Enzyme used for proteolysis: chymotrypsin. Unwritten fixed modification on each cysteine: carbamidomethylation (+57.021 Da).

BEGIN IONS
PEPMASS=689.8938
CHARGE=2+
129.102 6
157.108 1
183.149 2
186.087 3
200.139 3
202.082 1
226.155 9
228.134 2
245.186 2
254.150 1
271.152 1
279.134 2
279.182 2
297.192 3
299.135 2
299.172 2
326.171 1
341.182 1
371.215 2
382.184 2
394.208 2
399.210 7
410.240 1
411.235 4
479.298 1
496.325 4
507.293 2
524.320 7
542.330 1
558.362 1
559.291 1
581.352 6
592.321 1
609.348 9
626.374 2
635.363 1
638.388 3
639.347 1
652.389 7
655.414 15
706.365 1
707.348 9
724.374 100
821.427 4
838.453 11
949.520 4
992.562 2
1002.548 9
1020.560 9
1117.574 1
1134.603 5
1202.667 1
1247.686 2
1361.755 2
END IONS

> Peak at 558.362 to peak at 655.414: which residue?
They sit 97.052 apart, and that matches proline (P) (residue mass 97.053).

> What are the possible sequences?
1) RNQPIDPKANLL (high, 99%)

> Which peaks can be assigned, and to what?
245.186 (y_2); 558.362 (y_5); 655.414 (y_6); 271.152 (b_2); 399.210 (b_3); 609.348 (b_5); 724.374 (b_6); 821.427 (b_7); 949.520 (b_8); 1020.560 (b_9); 1134.603 (b_10); 1247.686 (b_11); 638.388 (y_6-NH3); 382.184 (b_3-NH3); 592.321 (b_5-NH3); 706.365 (b_6-H2O); 707.348 (b_6-NH3); 1002.548 (b_9-H2O); 1117.574 (b_10-NH3); 559.291 (b_10-NH3 2+); 371.215 (a_3); 581.352 (a_5); 992.562 (a_9); 186.087 (internal AN); 200.139 (internal KA); 226.155 (internal PK); 228.134 (internal NL); 297.192 (internal PKA); 299.172 (internal ANL); 326.171 (internal PID); 341.182 (internal DPK); 411.235 (internal PKAN); 524.320 (internal PKANL)

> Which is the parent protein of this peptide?
glucuronosyltransferase (ugt-1, Q17403), residues 452 to 463.